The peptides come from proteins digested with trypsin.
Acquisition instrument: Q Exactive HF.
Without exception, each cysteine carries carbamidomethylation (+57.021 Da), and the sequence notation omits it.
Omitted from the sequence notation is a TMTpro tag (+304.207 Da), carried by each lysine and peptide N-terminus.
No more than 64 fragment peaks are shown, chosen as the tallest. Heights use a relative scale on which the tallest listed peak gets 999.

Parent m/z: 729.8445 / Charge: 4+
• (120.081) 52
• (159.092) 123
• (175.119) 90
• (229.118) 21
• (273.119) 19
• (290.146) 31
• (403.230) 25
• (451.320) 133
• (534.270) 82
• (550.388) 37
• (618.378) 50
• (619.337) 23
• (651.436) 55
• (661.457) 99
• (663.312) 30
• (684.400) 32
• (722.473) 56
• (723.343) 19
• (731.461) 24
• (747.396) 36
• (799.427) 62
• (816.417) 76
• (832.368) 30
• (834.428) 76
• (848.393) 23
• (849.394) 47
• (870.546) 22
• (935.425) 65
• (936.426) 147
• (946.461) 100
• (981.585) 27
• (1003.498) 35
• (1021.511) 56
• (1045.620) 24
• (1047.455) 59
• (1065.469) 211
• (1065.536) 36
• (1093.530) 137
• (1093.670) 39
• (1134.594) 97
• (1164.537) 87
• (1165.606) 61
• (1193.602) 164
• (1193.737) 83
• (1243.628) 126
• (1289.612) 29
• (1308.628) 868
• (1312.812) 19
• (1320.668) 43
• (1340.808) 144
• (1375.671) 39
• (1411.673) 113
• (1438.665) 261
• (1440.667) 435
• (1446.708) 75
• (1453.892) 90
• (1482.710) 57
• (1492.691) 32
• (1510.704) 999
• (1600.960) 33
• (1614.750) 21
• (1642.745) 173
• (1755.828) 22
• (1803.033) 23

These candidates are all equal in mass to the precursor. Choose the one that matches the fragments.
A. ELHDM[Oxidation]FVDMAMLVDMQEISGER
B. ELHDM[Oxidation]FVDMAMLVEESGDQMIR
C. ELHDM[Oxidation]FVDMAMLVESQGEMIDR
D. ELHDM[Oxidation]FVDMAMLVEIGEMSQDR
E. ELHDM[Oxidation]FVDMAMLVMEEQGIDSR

Answer: C (ELHDM[Oxidation]FVDMAMLVESQGEMIDR).

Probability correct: 99%
Interpreted peaks:
- immonium F, 120.081
- y1, 175.119
- y2-NH3, 273.119
- y2, 290.146
- y3, 403.230
- y4, 534.270
- y5, 663.312
- b3, 684.400
- b4, 799.427
- y7, 848.393
- y8, 935.425
- b5, 946.461
- a6, 1065.536
- b6, 1093.530
- b8-CH4SO, 1243.628
- b8-H2O, 1289.612
- b9, 1438.665